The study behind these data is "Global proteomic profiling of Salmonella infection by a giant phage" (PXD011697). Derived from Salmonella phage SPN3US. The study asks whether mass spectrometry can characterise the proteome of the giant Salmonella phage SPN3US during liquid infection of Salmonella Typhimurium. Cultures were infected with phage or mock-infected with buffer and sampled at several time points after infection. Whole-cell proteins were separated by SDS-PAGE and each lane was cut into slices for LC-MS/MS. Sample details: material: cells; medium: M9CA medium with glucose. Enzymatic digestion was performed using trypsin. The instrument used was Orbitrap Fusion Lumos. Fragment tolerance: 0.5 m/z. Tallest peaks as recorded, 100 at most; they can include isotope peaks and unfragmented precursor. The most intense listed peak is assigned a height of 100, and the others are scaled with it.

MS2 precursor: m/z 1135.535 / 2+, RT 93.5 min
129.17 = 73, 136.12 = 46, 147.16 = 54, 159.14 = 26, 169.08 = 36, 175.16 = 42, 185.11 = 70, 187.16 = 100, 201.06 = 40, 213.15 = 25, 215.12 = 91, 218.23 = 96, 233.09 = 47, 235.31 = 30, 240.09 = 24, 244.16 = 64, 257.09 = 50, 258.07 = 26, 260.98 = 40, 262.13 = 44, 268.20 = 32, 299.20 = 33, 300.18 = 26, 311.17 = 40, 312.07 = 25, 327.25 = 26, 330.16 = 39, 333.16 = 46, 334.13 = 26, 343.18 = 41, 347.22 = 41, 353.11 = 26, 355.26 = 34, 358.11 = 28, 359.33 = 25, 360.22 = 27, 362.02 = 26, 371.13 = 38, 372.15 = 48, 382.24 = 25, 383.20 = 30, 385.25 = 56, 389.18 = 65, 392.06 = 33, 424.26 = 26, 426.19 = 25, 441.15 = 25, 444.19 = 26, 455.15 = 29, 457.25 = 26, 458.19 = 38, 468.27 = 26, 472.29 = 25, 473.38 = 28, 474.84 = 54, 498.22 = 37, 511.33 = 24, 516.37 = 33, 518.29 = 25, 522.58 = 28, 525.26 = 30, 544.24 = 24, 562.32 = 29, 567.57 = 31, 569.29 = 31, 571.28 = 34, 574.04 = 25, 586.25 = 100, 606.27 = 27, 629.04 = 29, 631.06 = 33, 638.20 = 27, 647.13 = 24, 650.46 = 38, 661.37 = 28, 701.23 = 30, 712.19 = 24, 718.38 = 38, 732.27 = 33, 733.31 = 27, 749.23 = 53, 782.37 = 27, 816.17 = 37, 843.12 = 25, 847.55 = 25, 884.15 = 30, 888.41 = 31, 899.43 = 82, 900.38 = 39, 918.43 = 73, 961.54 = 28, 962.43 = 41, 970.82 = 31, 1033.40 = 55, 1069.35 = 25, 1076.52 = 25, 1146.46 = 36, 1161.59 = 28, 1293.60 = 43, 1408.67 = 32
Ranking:
1. DVDQQYLDFLDSLRNDDAK (0.99)
Mods: none
Molecular formula: C97H148N26O37
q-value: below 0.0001
Interpreted peaks: {"136.12": "imm(Y)", "147.16": "y1", "187.16": "a2", "215.12": "b2", "218.23": "y2", "330.16": "b3", "333.16": "y3", "441.15": "b4-NH3", "458.19": "b4", "544.24": "y5-H2O", "562.32": "y5", "574.04": "y10++", "586.25": "b5", "718.38": "y6", "732.27": "b6-NH3", "749.23": "b6", "843.12": "y14++", "918.43": "y8", "1033.40": "y9", "1146.46": "y10", "1293.60": "y11", "1408.67": "y12"}